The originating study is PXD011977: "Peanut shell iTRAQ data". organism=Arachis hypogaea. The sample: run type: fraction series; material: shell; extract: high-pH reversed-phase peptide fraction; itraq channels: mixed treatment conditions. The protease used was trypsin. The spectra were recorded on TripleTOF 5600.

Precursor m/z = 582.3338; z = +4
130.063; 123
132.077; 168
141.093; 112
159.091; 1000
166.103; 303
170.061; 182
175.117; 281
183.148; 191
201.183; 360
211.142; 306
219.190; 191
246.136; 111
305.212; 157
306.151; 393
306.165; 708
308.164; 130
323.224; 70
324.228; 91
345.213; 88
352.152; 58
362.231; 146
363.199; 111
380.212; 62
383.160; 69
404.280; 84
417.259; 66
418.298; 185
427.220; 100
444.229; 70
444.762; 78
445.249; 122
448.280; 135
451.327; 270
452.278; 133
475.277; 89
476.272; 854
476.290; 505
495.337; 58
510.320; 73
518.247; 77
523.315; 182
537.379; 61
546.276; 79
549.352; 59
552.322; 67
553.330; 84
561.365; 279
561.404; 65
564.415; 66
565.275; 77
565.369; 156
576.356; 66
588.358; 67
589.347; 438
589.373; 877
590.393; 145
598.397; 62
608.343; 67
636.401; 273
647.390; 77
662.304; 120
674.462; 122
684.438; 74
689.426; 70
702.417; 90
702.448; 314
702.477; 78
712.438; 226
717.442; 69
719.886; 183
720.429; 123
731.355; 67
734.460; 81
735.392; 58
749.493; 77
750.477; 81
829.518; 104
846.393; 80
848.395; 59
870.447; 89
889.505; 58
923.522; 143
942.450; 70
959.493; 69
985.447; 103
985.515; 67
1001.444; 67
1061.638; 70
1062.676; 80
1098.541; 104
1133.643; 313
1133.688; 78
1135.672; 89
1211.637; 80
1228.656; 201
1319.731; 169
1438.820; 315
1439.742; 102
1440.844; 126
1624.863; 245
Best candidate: (+304.21)-GNLIWPLLLDNVRPDMR (confident)
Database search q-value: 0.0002
Measured neutral mass: 2325.306 Da
Stretches of unproven order: P6-L7, L8-D10, N11-R13, P14-D15
Matched peaks: imm. W = 159.091, y1 = 175.117, cleaved tag = 305.212, y2 = 306.165, int PLL = 324.228, b1 = 362.231, y7++ = 444.229, a2 = 448.280, b2 = 476.272, y4 = 518.247, a3 = 561.365, b4-H2O = 684.438, b4 = 702.448, y12++ = 719.886, y8-NH3 = 985.447, y9-NH3 = 1098.541, y10-NH3 = 1211.637, y10 = 1228.656, y13 = 1624.863